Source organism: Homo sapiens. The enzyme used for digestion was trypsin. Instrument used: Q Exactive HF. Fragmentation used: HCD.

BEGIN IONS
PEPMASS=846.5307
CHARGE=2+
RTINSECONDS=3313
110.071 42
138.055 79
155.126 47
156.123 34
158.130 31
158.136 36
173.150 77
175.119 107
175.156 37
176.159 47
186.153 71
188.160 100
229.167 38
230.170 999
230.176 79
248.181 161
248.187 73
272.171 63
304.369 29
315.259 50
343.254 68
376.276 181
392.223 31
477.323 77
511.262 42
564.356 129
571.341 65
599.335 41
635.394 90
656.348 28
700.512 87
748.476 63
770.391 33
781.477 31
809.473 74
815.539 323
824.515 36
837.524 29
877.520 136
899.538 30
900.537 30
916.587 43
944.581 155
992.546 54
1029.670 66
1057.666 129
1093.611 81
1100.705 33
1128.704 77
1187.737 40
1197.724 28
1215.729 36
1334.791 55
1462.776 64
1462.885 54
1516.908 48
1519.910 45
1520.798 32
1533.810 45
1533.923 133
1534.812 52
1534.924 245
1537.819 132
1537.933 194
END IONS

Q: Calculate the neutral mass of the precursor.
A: Result 1691.047 Da; calc: (m/z − 1.00728) × 2.

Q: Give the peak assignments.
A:
- cleaved tag, 230.170
- b3, 815.539
- y1, 376.276
- b4, 944.581
- y6, 877.520
- y3, 564.356
- b5, 1057.666
- y4, 635.394
- b2, 700.512
- y2, 477.323
- b6, 1128.704
- b1, 343.254
- a5, 1029.670
- y5, 748.476
- y7, 992.546
- a1, 315.259
- a4, 916.587
- a7, 1187.737
- b7, 1215.729
- a6, 1100.705
- parent-H2O++, 837.524
- b7-H2O, 1197.724

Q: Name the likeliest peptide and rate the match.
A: [TMT6plex]-LK[TMT6plex]DELASTK[TMT6plex]
Assignment confidence: confident

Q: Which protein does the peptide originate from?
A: B-cell receptor-associated protein 31 (BCAP31, P51572), residues 191 to 199.